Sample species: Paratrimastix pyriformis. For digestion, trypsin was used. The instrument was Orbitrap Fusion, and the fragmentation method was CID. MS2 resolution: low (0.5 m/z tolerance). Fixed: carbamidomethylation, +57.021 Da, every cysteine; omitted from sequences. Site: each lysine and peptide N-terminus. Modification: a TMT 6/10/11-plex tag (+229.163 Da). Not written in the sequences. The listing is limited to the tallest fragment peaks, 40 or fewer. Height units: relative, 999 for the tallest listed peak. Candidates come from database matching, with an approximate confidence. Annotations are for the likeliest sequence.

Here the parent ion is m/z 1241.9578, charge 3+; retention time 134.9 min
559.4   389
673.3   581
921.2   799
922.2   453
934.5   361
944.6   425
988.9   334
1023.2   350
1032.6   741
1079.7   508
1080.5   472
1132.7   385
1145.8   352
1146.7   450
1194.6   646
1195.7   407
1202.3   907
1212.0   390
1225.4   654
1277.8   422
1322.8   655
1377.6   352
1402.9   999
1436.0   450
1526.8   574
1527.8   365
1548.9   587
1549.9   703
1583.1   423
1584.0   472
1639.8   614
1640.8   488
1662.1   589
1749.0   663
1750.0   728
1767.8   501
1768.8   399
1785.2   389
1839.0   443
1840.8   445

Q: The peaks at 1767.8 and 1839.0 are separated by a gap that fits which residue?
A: Delta = 71.2; match: alanine (A) (residue mass 71.0).

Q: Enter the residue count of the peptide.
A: Number of residues: 32.

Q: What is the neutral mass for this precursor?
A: Take the m/z, subtract 1.00728, multiply what remains by 3, and you get 3722.852 Da.

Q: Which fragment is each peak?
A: 559.4 (b3) | 673.3 (y4) | 944.6 (y7) | 1132.7 (y9) | 1145.8 (b19++) | 1194.6 (b8) | 1195.7 (b8 isotope) | 1377.6 (y12) | 1548.9 (y15) | 1549.9 (y15 isotope) | 1583.1 (b29++) | 1639.8 (b30++) | 1662.1 (y16) | 1749.0 (y17) | 1750.0 (y17 isotope) | 1767.8 (b13) | 1768.8 (b13 isotope) | 1839.0 (b14)

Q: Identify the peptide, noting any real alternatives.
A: EAESCDCLQGFQIAHSLGGGTGSGMGTLLIAK
Confidence: confident

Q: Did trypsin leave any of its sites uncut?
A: The peptide contains none.

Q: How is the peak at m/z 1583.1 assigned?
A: Ion b29++ is the peak at m/z 1583.1: the first 29 residues (EAESCDCLQGFQIAHSLGGGTGSGMGTLL), charge 2+.